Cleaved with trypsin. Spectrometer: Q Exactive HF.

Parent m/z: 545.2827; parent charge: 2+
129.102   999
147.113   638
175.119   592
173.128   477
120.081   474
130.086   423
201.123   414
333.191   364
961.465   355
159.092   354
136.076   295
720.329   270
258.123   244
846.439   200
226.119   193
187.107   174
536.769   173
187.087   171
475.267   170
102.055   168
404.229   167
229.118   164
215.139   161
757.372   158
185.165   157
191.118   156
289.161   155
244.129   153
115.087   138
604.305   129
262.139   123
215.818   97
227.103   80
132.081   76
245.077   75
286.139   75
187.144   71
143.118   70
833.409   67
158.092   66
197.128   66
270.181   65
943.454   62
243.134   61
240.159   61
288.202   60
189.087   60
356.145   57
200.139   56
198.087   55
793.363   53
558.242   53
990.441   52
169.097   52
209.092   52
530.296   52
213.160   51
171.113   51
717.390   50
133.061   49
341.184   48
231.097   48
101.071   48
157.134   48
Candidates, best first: {"KDEIEAAWK": 0.99}
Mods: none; Precursor error: +0.6 ppm; Share of listed intensity explained: 45%; Cleavages seen: 8 of 8; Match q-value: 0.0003; Neutral mass: 1088.551 Da
Peak annotations:
129.102   999 "y1-18"
147.113   638 "y1"
175.119   592 "unassigned"
173.128   477 "unassigned"
120.081   474 "unassigned"
130.086   423 "y1-17"
201.123   414 "unassigned"
333.191   364 "y2"
961.465   355 "y8"
159.092   354 "Imm-W"
136.076   295 "unassigned"
720.329   270 "unassigned"
258.123   244 "unassigned"
846.439   200 "y7"
226.119   193 "b2-18"
187.107   174 "unassigned"
536.769   173 "parent-17^2+"
187.087   171 "unassigned"
475.267   170 "y4"
102.055   168 "Imm-E"
404.229   167 "y3"
229.118   164 "unassigned"
215.139   161 "unassigned"
757.372   158 "b7"
185.165   157 "unassigned"
191.118   156 "unassigned"
289.161   155 "unassigned"
244.129   153 "b2"
115.087   138 "unassigned"
604.305   129 "y5"
262.139   123 "unassigned"
215.818   97 "unassigned"
227.103   80 "b2-17"
132.081   76 "unassigned"
245.077   75 "unassigned"
286.139   75 "unassigned"
187.144   71 "unassigned"
143.118   70 "unassigned"
833.409   67 "unassigned"
158.092   66 "unassigned"
197.128   66 "unassigned"
270.181   65 "unassigned"
943.454   62 "b8"
243.134   61 "unassigned"
240.159   61 "unassigned"
288.202   60 "unassigned"
189.087   60 "unassigned"
356.145   57 "b3-17"
200.139   56 "unassigned"
198.087   55 "unassigned"
793.363   53 "unassigned"
558.242   53 "unassigned"
990.441   52 "unassigned"
169.097   52 "unassigned"
209.092   52 "unassigned"
530.296   52 "unassigned"
213.160   51 "unassigned"
171.113   51 "unassigned"
717.390   50 "y6"
133.061   49 "unassigned"
341.184   48 "unassigned"
231.097   48 "unassigned"
101.071   48 "unassigned"
157.134   48 "unassigned"